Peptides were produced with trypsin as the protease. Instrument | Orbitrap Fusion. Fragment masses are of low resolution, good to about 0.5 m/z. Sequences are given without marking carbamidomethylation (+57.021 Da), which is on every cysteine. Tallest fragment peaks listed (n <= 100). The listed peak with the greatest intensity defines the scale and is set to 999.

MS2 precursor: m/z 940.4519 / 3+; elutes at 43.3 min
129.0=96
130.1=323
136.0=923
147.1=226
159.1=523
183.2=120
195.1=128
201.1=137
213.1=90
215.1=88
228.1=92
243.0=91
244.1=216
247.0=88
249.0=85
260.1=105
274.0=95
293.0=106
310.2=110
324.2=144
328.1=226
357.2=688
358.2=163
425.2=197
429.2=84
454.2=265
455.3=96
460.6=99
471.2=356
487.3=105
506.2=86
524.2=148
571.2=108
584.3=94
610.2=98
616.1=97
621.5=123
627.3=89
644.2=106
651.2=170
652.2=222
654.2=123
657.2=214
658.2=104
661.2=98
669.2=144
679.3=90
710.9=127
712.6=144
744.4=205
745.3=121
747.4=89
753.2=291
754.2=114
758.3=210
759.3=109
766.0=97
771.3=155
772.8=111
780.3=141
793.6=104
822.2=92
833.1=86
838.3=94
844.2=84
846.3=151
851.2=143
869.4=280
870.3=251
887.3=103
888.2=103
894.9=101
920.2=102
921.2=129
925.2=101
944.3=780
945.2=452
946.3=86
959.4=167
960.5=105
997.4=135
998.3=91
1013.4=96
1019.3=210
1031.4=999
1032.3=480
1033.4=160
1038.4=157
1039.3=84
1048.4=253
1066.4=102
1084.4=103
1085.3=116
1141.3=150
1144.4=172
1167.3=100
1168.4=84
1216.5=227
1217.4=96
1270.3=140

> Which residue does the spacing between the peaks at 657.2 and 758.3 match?
That is a gap of 101.1, so it matches threonine (T) (residue mass 101.0).

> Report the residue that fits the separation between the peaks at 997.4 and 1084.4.
The gap comes to 87.0. The residue that fits is serine (S), residue mass 87.0.

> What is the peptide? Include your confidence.
ETDPPETVQSWIEYLSGETWNPLK
Confidence: secure, 99%

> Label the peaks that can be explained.
129.0: y1-H2O+, 136.0: imm(Y), 147.1: y1+, 159.1: imm(W), 243.0: y2-NH3+, 260.1: y2+, 357.2: y3+, 358.2: y3+ isotope, 454.2: y4-NH3+, 455.3: y4-NH3+ isotope, 471.2: y4+, 651.2: b6-H2O+, 657.2: y5+, 658.2: y5+ isotope, 669.2: b6+, 758.3: y6+, 759.3: y6+ isotope, 838.3: b14++, 851.2: b8-H2O+, 869.4: b8+ or y7-H2O+, 887.3: y7+, 894.9: b15++, 944.3: y8+, 945.2: y8+ isotope, 997.4: b9+, 998.3: b9+ isotope, 1013.4: y9-H2O+, 1031.4: y9+, 1032.3: y9+ isotope, 1084.4: b10+, 1144.4: y10+

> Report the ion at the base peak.
The ion observed at m/z 1031.4 is y9+. It represents the last 9 residues (SGETWNPLK), charge 1+.

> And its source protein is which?
Golgi phosphoprotein 3 homolog sauron (sau, Q9VQ93, Drosophila melanogaster), residues 138 to 161.

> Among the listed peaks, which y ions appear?
y1, y2, y3, y4, y5, y6, y7, y8, y9 and y10.

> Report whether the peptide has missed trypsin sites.
Zero missed sites.